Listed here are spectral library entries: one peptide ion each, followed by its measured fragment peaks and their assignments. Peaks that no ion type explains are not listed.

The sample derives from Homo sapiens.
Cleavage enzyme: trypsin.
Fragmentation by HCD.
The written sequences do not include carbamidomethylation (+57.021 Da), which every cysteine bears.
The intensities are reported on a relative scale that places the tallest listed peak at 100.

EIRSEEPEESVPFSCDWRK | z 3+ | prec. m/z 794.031
102.055 | 7% a1
129.101 | 3% y1-H2O
217.132 | 8% internal-PF-CO
227.101 | 8% internal-EP
245.128 | 4% internal-PF
356.143 | 9% internal-EEP
421.204 | 3% b7 2+
443.176 | 4% internal-SEEP
469.243 | 2% b4-NH3
485.723 | 6% b8 2+
489.290 | 12% y3
499.727 | 3% y7 2+
539.248 | 3% y8-H2O 2+
539.748 | 3% y8-H2O 2+ iso1
548.253 | 56% y8 2+
550.246 | 12% b9 2+
584.756 | 16% b10-H2O 2+
593.761 | 9% b10 2+
597.786 | 3% y9 2+
607.214 | 4% internal-PFSCD
615.303 | 5% b5
634.288 | 3% b11-H2O 2+
634.793 | 3% b11-H2O 2+ iso1
716.348 | 3% a6
726.336 | 9% b6-H2O
744.346 | 27% b6
764.347 | 4% y5
851.378 | 15% y6
970.439 | 14% b8
998.450 | 10% y7
1078.479 | 4% y8-NH3
1095.499 | 100% y8
1099.488 | 8% b9
1168.506 | 23% b10-H2O
1186.516 | 20% b10
1257.590 | 12% a11
1285.585 | 22% b11
Certainty: 0.99

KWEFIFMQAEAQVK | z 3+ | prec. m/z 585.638
129.102 | 31% y1-H2O
130.086 | 9% y1-NH3
147.113 | 30% y1
200.103 | 7% internal-QA
201.087 | 9% internal-AE
246.181 | 19% y2
260.105 | 10% internal-MQ
378.206 | 8% y7-H2O 2+
400.180 | 8% internal-QAEA
444.225 | 9% b3
445.276 | 27% y4
452.729 | 5% y8 2+
463.194 | 9% internal-WEF
556.309 | 12% y5-H2O
574.323 | 37% y5
591.289 | 30% b4
645.357 | 100% y6
676.382 | 7% a5
704.373 | 76% b5
755.403 | 7% y7-H2O
756.389 | 37% y7-NH3
773.416 | 44% y7
823.452 | 10% a6
851.448 | 69% b6
904.449 | 10% y8
982.474 | 11% b7
Certainty: 0.99

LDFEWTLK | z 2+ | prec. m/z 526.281
74.061 | 4% imm. T
84.045 | 6% imm. E-H2O
84.081 | 8% imm. K-NH3
86.097 | 100% imm. L/I
102.055 | 9% imm. E
120.081 | 29% imm. F
129.102 | 10% y1-H2O
130.086 | 7% y1-NH3
147.113 | 11% y1
159.091 | 10% imm. W
201.123 | 15% a2
229.118 | 11% b2
235.107 | 18% internal-DF-CO
249.124 | 1% internal-FE-CO
260.197 | 4% y2
263.103 | 5% internal-DF
277.118 | 2% internal-FE
361.244 | 5% y3
517.273 | 1% prec-H2O 2+
547.326 | 7% y4
676.362 | 4% y5
823.436 | 13% y6
938.457 | 7% y7
Certainty: 0.90
Runners-up: SSGGLLGFWK [0.05]

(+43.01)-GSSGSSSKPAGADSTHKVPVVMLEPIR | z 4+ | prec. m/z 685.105
188.067 | 7% b2
197.129 | 14% internal-VP
216.135 | 6% internal-SK
231.116 | 7% internal-VM
257.088 | 18% b3-H2O
296.197 | 9% internal-VPV
314.110 | 13% b4-H2O
368.230 | 6% y3-NH3
385.256 | 86% y3
419.150 | 6% b5
496.288 | 7% y4-H2O
514.299 | 71% y4
527.305 | 6% y9 2+
527.812 | 6% y9 2+ iso1
627.384 | 100% y5
660.665 | 8% b21 3+
758.423 | 90% y6
793.369 | 12% b17 2+
821.767 | 15% y24 3+
833.898 | 8% b18-H2O 2+
842.898 | 17% b18 2+
850.777 | 9% y25 3+
857.494 | 37% y7
924.999 | 6% y17 2+
940.957 | 14% b20 2+
990.493 | 13% b21 2+
990.993 | 17% b21 2+ iso1
1009.049 | 22% y19 2+
1053.612 | 56% y9
1152.691 | 15% y10
Certainty: 0.99